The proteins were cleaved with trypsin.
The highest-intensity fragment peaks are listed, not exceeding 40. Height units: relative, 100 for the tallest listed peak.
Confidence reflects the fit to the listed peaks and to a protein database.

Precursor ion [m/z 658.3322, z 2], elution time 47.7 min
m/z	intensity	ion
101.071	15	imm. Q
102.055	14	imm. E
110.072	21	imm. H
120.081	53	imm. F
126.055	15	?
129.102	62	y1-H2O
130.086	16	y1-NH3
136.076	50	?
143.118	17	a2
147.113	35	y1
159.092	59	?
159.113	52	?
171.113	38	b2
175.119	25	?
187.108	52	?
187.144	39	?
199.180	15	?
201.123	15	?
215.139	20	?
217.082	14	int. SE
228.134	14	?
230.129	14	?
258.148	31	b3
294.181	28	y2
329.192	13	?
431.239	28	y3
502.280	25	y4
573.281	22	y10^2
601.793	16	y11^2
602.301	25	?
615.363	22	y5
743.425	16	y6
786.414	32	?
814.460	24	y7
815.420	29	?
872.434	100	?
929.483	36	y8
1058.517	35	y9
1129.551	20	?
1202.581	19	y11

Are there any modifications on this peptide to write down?
None.

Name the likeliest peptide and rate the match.
LGSEDAQLAHFK (99%)

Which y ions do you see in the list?
y1, y2, y3, y4, y5, y6, y7, y8, y9, y10 and y11.

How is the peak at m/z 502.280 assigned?
That's y4 at m/z 502.280, in other words the last 4 residues (AHFK), charge 1+.

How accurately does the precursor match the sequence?
Computed m/z 658.3357, giving -5.3 ppm error.

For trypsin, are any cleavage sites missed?
None.